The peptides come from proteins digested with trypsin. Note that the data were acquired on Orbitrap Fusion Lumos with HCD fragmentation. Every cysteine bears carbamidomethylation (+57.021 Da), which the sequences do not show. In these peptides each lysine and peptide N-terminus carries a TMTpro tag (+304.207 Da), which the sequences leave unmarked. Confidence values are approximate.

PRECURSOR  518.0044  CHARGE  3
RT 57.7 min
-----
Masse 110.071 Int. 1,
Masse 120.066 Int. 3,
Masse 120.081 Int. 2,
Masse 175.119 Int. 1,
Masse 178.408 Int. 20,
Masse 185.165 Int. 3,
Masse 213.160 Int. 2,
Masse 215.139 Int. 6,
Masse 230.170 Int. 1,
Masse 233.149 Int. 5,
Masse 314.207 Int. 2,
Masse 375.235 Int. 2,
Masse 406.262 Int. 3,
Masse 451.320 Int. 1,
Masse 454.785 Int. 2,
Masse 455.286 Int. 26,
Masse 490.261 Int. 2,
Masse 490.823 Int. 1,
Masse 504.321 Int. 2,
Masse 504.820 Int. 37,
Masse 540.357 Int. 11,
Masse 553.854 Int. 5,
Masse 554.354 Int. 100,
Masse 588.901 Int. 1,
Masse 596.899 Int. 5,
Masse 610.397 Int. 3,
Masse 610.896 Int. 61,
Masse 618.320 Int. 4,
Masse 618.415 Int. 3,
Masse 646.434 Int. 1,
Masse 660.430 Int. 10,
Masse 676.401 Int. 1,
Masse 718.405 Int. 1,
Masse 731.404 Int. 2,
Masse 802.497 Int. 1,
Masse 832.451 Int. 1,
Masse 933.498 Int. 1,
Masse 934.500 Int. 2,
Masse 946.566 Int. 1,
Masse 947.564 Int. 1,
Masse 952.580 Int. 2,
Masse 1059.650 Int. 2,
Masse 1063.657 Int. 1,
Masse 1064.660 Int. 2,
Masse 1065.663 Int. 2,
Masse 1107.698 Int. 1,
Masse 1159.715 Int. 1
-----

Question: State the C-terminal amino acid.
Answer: That is threonine (T).

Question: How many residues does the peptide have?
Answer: Length: 9 residues.

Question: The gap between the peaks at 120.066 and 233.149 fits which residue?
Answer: They sit 113.083 apart, and that matches leucine or isoleucine (L/I) (residue mass 113.084).

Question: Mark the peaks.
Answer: [(120.07, "y1 +T"), (233.15, "y2 +L"), (455.29, "b3++ +KGD"), (504.82, "b4++ +V"), (1107.70, "b5 +V"), (554.35, "b5++"), (610.90, "b6++ +I"), (660.43, "b7++ +V"), (215.14, "y2-H2O"), (314.21, "y3-H2O"), (185.17, "int VI-CO"), (213.16, "int VI")]

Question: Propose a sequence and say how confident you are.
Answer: KGDVVIVLT
Certainty: 99%
Alternatives: n/a

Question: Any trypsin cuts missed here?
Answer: No cut occurred after K1, so the count is 1.

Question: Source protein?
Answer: Pyruvate kinase PKM (PKM, P14618), residues 505 to 513.

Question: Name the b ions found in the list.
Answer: b3, b4, b5, b6 and b7.